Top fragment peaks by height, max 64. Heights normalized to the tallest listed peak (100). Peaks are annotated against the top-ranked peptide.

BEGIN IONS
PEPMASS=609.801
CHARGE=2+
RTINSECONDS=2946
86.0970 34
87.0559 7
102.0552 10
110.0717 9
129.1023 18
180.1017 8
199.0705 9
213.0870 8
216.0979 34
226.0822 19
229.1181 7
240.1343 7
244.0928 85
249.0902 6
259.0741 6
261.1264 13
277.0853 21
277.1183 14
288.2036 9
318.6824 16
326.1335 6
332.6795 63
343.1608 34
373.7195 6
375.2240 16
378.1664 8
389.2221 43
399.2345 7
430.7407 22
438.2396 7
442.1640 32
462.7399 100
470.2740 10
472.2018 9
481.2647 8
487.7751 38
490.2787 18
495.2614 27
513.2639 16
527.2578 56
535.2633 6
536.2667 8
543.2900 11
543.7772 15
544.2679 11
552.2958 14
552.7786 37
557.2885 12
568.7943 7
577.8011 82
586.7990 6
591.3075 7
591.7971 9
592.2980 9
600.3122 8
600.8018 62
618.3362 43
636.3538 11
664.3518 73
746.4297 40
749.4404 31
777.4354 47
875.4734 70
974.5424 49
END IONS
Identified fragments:
86.0970	Imm-L/I
102.0552	Imm-E
110.0717	Imm-H
277.1183	y(2)-H2O
332.6795	b(6)²⁺
378.1664	y(3)-CH4SO
389.2221	b(7)²⁺
399.2345	b(3)
442.1640	y(3)
462.7399	b(8)²⁺
470.2740	b(4)
527.2578	b(9)²⁺
577.8011	parent-CH4SO²⁺
636.3538	a(6)
664.3518	b(6)
749.4404	a(7)
777.4354	b(7)
Top candidate: REIAGHIM[Oxidation]EF
Confidence: 99%
PTMs: oxidation on M8 | Molecular formula: C53H83N15O16S | Bond coverage: 6 of 9 | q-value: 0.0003 | Source protein: Pumilio homolog 1 (PUM1, Q14671) | Species: Homo sapiens | Observed mass: 1217.587 Da | Order not fixed by the main ion series: R1-I3, G5-H6

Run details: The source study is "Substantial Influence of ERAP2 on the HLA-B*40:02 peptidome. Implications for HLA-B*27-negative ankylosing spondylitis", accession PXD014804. The sample was taken from Homo sapiens. The sample: strain: HMy2.C1R transfected with HLA-B*40:02; material: B lymphoblastoid cells; extract: HLA class I-bound peptides (W6/32 immunoaffinity, acid elution). The peptides went into the measurement without being digested by a protease. Acquisition: HCD on Q Exactive.